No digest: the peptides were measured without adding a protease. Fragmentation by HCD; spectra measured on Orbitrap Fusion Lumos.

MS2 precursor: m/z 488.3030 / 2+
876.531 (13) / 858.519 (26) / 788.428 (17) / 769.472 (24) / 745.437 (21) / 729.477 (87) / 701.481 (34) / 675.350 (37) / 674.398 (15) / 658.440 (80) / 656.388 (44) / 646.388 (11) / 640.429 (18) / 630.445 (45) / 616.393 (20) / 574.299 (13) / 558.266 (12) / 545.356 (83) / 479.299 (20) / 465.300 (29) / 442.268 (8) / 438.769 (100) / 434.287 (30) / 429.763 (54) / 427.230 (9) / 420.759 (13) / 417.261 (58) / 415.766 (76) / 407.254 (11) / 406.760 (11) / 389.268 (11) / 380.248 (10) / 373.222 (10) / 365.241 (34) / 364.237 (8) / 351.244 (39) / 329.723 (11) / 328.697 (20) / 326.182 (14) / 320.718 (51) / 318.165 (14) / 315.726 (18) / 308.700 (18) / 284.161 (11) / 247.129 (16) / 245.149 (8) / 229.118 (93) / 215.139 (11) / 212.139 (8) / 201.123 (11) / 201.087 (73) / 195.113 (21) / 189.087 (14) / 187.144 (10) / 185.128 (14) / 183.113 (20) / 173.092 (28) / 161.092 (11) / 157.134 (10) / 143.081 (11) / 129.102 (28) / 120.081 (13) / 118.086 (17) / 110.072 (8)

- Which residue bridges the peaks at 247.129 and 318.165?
  Subtraction gives 71.036, which matches the residue mass of alanine (A) (71.037).

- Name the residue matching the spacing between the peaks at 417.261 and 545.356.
  Gap of 128.095 observed, consistent with residue mass 128.095 for lysine (K).

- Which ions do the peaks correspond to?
  y1 +V = 118.086 | y2 +E = 247.129 | y3 +A = 318.165 | b3 +RFL = 417.261 | b4 +K = 545.356 | b5 +I = 658.440 | b5(2+) = 329.723 | b6 +A = 729.477 | b6(2+) = 365.241 | b7 +E = 858.519 | b7(2+) = 429.763 | y2-18 = 229.118 | b5-18 = 640.429 | b5-18(2+) = 320.718 | b7-18(2+) = 420.759 | a3 = 389.268 | a5 = 630.445 | a6 = 701.481 | parent-18(2+) = 479.299 | internal IA-28 = 157.134 | internal AE-28 = 173.092 | internal IA = 185.128 | internal AE = 201.087 | internal KIAE = 442.268 | immonium F = 120.081

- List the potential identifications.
  RFLKIAEV, 99%